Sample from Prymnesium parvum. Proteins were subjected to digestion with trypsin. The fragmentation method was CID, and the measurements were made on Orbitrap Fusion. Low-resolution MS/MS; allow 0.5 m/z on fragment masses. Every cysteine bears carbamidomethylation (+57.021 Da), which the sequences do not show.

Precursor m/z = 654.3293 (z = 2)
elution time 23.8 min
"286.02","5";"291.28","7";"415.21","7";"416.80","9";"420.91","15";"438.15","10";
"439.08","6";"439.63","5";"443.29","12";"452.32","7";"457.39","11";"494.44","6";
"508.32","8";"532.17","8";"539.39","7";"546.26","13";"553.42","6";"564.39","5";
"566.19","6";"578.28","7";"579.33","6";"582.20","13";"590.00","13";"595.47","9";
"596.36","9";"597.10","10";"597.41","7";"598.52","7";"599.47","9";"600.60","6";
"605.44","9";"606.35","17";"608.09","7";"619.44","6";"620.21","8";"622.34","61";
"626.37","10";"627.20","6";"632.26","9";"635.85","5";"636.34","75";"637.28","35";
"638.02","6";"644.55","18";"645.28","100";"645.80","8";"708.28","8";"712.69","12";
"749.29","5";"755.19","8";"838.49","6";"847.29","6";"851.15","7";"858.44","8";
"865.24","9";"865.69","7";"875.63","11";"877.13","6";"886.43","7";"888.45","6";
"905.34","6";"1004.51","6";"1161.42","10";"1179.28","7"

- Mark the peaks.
  443.29	y4
599.47	y5 +R
712.69	y6 +L
875.63	y7 +Y
1004.51	y8 +E
546.26	y9++ +S
590.00	y10++ +S
596.36	b5
865.69	b7 +LR
415.21	b4-H2O
578.28	b5-H2O
645.28	p-H2O++

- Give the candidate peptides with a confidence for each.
  ESSEYLRPAQK
Conf.: 99%

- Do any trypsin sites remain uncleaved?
  No missed sites.

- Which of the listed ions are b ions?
  b5 and b7.